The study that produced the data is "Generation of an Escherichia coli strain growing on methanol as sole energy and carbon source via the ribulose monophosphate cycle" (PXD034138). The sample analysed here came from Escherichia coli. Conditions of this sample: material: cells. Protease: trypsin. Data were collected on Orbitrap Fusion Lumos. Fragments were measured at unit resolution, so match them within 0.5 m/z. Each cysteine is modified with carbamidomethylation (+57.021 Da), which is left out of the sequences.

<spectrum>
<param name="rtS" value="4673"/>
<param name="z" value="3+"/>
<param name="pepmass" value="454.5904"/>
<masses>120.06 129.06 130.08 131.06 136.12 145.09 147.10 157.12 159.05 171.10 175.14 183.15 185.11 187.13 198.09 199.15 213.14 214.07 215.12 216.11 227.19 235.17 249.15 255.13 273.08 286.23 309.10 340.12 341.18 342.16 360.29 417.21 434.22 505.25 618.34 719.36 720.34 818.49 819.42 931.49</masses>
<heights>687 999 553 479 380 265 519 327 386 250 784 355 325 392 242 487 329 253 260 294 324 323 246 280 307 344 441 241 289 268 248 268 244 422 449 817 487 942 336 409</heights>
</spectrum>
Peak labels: y1 at 175.14, y3 at 434.22, y4 at 505.25, y5 at 618.34, y6 at 719.36, y6++ at 360.29, y7 at 818.49, y8 at 931.49, b2 at 159.05, b3 at 216.11, b6++ at 273.08, y1-H2O at 157.12, y3-NH3 at 417.21, b3-H2O at 198.09, y6 iso1 at 720.34, y7 iso1 at 819.42
Proposed peptide: ASGSQLVTLAMKR, high
Modifications: none; Precursor mass error: -0.2 ppm; Explained intensity: 43%; Order not shown by the fragments: A1-S2, S4-Q5, M11-K12